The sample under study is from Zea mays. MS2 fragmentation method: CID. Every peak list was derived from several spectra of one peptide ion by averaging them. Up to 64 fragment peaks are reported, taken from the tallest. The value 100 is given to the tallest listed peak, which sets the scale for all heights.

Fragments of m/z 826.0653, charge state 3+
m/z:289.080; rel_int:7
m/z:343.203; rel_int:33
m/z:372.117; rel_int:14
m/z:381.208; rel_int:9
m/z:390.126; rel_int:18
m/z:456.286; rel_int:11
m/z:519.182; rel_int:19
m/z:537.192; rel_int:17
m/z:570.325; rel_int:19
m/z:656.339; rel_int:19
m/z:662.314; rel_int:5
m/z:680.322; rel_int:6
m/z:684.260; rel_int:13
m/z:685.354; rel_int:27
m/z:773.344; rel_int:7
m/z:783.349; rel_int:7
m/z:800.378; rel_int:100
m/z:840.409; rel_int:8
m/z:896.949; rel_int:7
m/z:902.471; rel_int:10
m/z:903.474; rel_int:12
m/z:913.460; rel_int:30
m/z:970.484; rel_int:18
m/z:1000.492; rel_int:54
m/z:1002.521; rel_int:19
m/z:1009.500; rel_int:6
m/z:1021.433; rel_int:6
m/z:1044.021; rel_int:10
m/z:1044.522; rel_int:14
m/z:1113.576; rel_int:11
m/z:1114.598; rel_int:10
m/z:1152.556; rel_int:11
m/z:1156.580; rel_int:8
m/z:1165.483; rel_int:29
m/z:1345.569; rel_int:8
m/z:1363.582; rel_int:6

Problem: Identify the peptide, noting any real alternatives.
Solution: {"(+42.01)-MDTFFLSHGSPTLSIDDNIPAR": "secure, 99%"}

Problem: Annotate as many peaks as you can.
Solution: 343.203 y3, 456.286 y4, 570.325 y5, 685.354 y6, 800.378 y7, 913.460 y8, 1000.492 y9, 1113.576 y10, 656.339 y12++, 840.409 y16++, 896.949 y17++, 970.484 y18++, 1044.021 y19++, 289.080 b2, 390.126 b3, 537.192 b4, 684.260 b5, 1021.433 b8, 1165.483 b10, 1363.582 b12, 783.349 y7-NH3, 372.117 b3-H2O, 519.182 b4-H2O, 1345.569 b12-H2O, 773.344 b14-H2O++, 1044.522 y19++ M+1, 1114.598 y10 M+1

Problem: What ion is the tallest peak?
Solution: mz=800.378; ion=y7; description=the last 7 residues (DDNIPAR), charge 1+

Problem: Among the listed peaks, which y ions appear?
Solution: y3, y4, y5, y6, y7, y8, y9, y10, y12, y16, y17, y18 and y19.